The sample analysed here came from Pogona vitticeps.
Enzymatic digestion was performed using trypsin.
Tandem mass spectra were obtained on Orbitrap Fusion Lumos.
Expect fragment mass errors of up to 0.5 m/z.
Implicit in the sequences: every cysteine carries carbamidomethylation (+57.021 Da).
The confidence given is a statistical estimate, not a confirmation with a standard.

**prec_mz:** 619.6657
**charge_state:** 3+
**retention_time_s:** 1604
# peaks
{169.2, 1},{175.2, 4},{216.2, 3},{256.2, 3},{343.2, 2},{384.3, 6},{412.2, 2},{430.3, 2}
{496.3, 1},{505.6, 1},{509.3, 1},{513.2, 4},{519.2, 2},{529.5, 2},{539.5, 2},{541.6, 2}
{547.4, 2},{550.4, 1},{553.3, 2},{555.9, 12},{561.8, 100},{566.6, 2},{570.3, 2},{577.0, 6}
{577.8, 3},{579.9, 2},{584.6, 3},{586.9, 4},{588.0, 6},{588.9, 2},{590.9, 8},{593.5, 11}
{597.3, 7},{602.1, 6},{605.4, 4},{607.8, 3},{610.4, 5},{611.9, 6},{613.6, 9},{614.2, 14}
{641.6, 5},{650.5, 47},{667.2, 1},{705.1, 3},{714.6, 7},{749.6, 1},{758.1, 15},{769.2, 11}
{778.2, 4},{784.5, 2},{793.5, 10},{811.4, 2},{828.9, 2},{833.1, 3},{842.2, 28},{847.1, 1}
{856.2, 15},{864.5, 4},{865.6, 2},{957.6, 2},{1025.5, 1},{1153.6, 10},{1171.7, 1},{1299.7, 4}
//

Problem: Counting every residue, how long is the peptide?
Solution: A total of 19 residues.

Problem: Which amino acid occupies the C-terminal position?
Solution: Lysine, K.

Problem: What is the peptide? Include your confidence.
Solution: SSPASKPGSTPSRPSSAKK (very high)

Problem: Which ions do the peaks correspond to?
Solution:
- 957.6: y9
- 602.1: y12^2
- 1299.7: y13
- 650.5: y13^2
- 714.6: y14^2
- 758.1: y15^2
- 793.5: y16^2
- 842.2: y17^2
- 561.8: y17^3
- 590.9: y18^3
- 175.2: b2
- 343.2: b4
- 856.2: b18^2
- 833.1: y17-H2O^2
- 555.9: y17-H2O^3
- 412.2: b5-H2O
- 611.9: b13-H2O^2
- 613.6: precursor-H2O^3

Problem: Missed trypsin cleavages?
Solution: The number of missed sites is 1: after K18.